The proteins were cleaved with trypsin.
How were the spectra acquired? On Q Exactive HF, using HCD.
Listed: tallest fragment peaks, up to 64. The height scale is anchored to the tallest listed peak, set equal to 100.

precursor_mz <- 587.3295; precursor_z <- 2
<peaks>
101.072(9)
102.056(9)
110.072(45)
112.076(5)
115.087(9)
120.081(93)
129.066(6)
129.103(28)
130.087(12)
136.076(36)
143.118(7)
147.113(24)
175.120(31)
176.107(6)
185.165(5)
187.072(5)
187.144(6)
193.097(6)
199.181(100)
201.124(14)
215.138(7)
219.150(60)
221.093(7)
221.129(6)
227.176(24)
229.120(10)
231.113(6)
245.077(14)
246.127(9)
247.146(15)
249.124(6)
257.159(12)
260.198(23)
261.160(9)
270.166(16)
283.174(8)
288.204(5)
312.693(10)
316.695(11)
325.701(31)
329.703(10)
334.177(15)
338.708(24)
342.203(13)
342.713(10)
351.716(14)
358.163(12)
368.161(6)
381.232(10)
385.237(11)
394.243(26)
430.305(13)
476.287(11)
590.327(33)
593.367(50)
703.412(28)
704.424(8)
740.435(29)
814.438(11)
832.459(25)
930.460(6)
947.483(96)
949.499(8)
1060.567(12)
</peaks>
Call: LLDELNSTLR (high)
PTMs: none; Precursor error: +3.7 ppm; Matched intensity: 34%; Order not fixed by the main ion series: S7-T8
Assignments:
102.056,Imm-E
175.120,y(1)
199.181,a(2)
227.176,b(2)
288.204,y(2)
342.203,b(3)
358.163,int. LDE
476.287,y(4)
590.327,y(5)
703.412,y(6)
814.438,y(7)-H2O
832.459,y(7)
930.460,y(8)-NH3
947.483,y(8)
1060.567,y(9)